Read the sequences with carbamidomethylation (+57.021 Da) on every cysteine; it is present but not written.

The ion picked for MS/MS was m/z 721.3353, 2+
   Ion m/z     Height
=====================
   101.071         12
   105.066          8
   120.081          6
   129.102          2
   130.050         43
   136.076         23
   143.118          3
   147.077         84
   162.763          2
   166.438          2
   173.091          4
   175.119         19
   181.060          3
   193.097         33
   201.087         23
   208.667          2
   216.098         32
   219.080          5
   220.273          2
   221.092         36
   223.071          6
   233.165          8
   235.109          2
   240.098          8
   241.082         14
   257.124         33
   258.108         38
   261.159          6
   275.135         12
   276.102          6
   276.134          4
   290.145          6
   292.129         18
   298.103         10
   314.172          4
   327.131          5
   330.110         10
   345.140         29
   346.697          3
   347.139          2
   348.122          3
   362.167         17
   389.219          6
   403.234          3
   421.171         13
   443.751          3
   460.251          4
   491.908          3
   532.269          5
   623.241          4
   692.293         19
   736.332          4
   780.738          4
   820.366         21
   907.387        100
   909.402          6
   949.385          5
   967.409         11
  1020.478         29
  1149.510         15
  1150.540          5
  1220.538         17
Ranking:
  IFQAM[Oxidation]ESSGISQQ 0.99
Modifications: oxidation on M5 | Elemental formula: C60H96N16O23S | Calculated monoisotopic mass: 1440.6555 Da | Precursor error: +0.4 ppm | Intensity explained: 40% | Bonds covered: 9 of 12 | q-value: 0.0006 | Neutral mass: 1440.656 Da | Residues whose order the peaks leave open: I1-F2, M5-E6
Marked peaks: 101.071 [Imm-Q], 120.081 [Imm-F], 130.050 [y1-NH3], 147.077 [y1], 233.165 [a2], 257.124 [y2-H2O], 258.108 [y2-NH3], 261.159 [b2], 275.135 [y2], 330.110 [internal AM[Oxidation]E-H2O], 345.140 [y3-NH3], 347.139 [internal QAM[Oxidation]], 348.122 [internal AM[Oxidation]E], 362.167 [y3], 389.219 [b3], 460.251 [b4], 532.269 [y5], 736.332 [b6], 967.409 [b9], 1149.510 [b11-H2O]

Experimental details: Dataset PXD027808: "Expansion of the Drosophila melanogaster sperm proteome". The sample derives from Drosophila melanogaster. Sample details: strain: w1118; material: sperm from seminal vesicles; time: 7 days old; medium: cornmeal medium. The peptides come from proteins digested with trypsin. Data were collected on Q Exactive.